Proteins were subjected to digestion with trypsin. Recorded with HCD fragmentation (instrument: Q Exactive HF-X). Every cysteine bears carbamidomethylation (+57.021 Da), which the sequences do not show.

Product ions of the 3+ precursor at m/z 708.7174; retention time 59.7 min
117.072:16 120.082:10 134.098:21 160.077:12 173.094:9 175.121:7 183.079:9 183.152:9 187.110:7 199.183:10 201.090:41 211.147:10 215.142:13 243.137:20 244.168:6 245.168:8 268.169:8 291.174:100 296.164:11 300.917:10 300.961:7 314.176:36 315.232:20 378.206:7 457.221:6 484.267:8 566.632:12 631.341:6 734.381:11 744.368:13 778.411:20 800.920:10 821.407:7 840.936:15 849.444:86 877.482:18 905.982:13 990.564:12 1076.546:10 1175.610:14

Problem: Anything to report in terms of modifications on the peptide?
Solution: None to report.

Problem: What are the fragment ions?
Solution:
175.121  y(1)
484.267  y(4)
631.341  y(5)
778.411  y(6)
877.482  y(7)
990.564  y(8)
744.368  y(12)^2+
800.920  y(13)^2+
849.444  y(14)^2+
905.982  y(15)^2+
201.090  b(2)
314.176  b(3)
840.936  y(14)-17^2+
183.079  b(2)-18
296.164  b(3)-18
173.094  a(2)
183.152  internal-LP-28
211.147  internal-LP
457.221  internal-PLMD
120.082  immonium F

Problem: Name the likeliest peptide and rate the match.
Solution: EAILPLMDNHLVFFATHR - 99%